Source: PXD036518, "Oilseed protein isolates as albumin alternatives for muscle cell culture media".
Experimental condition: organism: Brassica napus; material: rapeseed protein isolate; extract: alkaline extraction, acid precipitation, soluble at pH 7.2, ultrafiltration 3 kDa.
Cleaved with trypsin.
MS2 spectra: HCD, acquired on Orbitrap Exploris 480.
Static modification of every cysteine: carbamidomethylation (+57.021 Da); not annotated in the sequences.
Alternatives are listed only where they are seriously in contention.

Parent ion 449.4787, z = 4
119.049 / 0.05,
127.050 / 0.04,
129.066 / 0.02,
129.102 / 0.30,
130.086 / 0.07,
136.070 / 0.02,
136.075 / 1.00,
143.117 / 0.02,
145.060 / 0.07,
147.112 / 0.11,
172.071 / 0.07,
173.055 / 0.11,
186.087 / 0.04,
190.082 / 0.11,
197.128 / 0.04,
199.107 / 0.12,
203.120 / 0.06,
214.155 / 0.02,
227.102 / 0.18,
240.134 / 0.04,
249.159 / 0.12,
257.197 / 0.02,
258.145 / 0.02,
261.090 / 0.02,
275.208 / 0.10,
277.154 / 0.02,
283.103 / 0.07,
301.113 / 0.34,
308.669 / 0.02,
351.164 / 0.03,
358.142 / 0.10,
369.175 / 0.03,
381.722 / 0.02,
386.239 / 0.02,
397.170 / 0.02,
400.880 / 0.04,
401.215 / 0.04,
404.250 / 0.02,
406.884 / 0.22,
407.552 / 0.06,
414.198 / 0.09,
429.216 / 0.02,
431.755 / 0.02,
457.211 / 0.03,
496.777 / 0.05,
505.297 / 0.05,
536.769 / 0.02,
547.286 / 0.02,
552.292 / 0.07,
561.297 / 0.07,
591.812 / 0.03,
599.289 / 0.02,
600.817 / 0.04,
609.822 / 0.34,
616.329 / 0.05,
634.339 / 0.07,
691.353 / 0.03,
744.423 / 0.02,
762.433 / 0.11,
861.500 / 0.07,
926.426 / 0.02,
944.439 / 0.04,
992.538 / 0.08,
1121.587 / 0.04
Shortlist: {"DGQLYPEMVKETEKK": "confident"}
Formula: C78H127N19O27S
Monoisotopic mass: 1793.8870 Da
Bonds covered: 13 of 14
Neutral mass: 1793.886 Da
Residues the ladder does not order: D1-G2
Peaks accounted for:
- y1-H2O, 129.102
- y1-NH3, 130.086
- Imm-Y, 136.075
- a2, 145.060
- y1, 147.112
- b2, 173.055
- GQ internal, 186.087
- PE-CO internal, 199.107
- PE internal, 227.102
- KE-H2O internal, 240.134
- LY-CO internal, 249.159
- y2-H2O, 257.197
- KE internal, 258.145
- EM internal, 261.090
- y2, 275.208
- LY internal, 277.154
- b3-H2O, 283.103
- b3, 301.113
- y5-H2O^2, 308.669
- PEM internal, 358.142
- y6^2, 381.722
- y3-H2O, 386.239
- b4-NH3, 397.170
- y3, 404.250
- y10^3, 406.884
- b4, 414.198
- PEMV internal, 457.211
- y8^2, 496.777
- y4, 505.297
- y9-H2O^2, 552.292
- y9^2, 561.297
- y10-H2O^2, 600.817
- y10^2, 609.822
- y5-H2O, 616.329
- y5, 634.339
- y11^2, 691.353
- y6-H2O, 744.423
- y6, 762.433
- y7, 861.500
- y8, 992.538
- y9, 1121.587